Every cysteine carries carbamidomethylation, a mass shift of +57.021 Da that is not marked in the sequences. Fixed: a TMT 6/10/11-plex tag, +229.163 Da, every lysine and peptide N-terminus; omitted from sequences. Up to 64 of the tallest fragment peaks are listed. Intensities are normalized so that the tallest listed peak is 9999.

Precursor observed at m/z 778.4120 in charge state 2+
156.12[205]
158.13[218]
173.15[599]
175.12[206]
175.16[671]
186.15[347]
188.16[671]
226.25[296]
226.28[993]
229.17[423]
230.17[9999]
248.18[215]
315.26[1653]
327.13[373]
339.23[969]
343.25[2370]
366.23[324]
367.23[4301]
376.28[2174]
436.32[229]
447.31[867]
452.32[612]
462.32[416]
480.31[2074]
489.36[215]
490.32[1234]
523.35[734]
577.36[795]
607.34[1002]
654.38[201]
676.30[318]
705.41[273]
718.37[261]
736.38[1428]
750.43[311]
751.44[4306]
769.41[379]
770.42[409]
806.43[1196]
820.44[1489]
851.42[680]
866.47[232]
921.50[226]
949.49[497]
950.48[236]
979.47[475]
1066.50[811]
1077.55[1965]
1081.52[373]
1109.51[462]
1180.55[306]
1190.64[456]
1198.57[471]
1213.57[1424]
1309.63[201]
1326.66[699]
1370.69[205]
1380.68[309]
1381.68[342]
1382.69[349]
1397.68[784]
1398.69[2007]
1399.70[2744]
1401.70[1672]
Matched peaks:
cleaved tag 230.17
a1 315.26
b1 343.25
y1 376.28
y2 447.31
a2 462.32
b2 490.32
b3 577.36
y3 607.34
b4 705.41
y4-H2O 718.37
y4 736.38
p-H2O++ 769.41
b5 820.44
y5 851.42
b6 949.49
y6 979.47
y7 1066.50
a7 1081.52
b7 1109.51
b8 1180.55
y8 1213.57
Rank 1: LFSQDECAK 0.99
Theoretical neutral mass: 1554.8118 Da; Precursor mass error: -1.5 ppm; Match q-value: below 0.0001; Observed mass: 1554.809 Da

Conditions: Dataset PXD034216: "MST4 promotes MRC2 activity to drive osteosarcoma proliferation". Taxonomy: Homo sapiens. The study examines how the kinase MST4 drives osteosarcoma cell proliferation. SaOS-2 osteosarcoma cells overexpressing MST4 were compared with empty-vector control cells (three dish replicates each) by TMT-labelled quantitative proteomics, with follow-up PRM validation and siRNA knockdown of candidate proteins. Sample conditions: strain: SaOS-2; material: osteosarcoma cells; tmt mix: MST4 overexpression and empty vector control, three replicates each. Protein cleavage by trypsin. Fragment spectra were generated by HCD and measured on Orbitrap Fusion.